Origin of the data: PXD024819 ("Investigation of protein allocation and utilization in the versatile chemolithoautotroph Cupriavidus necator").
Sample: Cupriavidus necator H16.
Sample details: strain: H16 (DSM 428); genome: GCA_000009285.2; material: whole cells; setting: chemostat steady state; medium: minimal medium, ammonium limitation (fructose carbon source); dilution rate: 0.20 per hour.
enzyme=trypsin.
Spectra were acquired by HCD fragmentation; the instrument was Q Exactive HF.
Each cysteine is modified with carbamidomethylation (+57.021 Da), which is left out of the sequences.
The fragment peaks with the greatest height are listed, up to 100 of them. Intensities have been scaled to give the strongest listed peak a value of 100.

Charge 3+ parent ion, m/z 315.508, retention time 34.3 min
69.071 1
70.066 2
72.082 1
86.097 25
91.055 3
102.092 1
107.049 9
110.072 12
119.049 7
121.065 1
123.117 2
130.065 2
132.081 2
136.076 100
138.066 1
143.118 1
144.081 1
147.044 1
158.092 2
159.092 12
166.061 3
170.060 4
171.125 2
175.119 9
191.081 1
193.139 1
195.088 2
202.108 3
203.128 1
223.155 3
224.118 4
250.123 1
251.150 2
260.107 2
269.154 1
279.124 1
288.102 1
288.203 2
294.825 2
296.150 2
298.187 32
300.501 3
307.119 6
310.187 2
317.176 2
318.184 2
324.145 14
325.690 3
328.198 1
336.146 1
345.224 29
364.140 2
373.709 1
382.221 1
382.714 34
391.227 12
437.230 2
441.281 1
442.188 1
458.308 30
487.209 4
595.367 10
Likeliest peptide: YWHIGIR (confidence 0.99)
Monoisotopic mass: 943.5028 Da
Explained intensity: 79%
Bonds covered: 6 of 6
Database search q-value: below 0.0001
Protein match: Xaa-Pro aminopeptidase (pepQ, Q0KEB5)
Neutral mass: 943.502 Da
Residues the ladder does not order: none
Explained peaks: imm L/I (86.097), imm H (110.072), imm Y (136.076), y1-NH3 (158.092), imm W (159.092), y1 (175.119), internal HI-CO (223.155), internal HI (251.150), y2 (288.203), internal WH-CO (296.150), y5^2 (298.187), internal WH (324.145), y3-NH3 (328.198), y3 (345.224), y6-NH3^2 (382.714), y6^2 (391.227), internal WHI (437.230), y4-NH3 (441.281), y4 (458.308), b3 (487.209), y5 (595.367)